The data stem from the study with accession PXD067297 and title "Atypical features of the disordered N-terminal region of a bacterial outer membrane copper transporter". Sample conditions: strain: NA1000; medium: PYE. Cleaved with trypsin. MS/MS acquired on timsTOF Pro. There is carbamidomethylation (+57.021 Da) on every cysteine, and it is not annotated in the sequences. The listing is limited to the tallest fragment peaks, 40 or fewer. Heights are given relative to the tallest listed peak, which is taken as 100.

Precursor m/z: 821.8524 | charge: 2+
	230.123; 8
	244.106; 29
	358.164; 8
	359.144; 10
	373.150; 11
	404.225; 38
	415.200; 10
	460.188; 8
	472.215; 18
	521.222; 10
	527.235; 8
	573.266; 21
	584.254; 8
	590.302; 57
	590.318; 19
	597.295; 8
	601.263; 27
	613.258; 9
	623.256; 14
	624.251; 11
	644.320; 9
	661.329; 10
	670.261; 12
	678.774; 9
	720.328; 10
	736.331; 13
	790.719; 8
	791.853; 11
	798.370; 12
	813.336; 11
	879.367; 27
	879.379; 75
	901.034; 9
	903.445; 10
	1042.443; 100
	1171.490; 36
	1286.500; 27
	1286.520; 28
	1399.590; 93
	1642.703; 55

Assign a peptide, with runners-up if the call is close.
GWLDEYCEWSAAR
Probability correct: 0.99
Other contenders: none

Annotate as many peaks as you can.
244.106 -> b2; 358.164 -> int. LDE; 404.225 -> y4; 415.200 -> int. WLD; 472.215 -> b4; 521.222 -> int. LDEY; 573.266 -> a5; 590.302 -> y5; 601.263 -> b5; 813.336 -> parent-NH3++; 879.379 -> y7; 1042.443 -> y8; 1171.490 -> y9; 1286.520 -> y10; 1399.590 -> y11; 1642.703 -> parent

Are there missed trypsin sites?
It has none.

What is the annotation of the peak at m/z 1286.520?
Ion: y10. m/z: 1286.520. Corresponds to the last 10 residues (DEYCEWSAAR), charge 1+.

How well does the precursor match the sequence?
Calculation gives m/z 821.8514, hence an error of +1.3 ppm.

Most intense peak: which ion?
The signal at m/z 1042.443 is annotated y8: the last 8 residues (YCEWSAAR), charge 1+.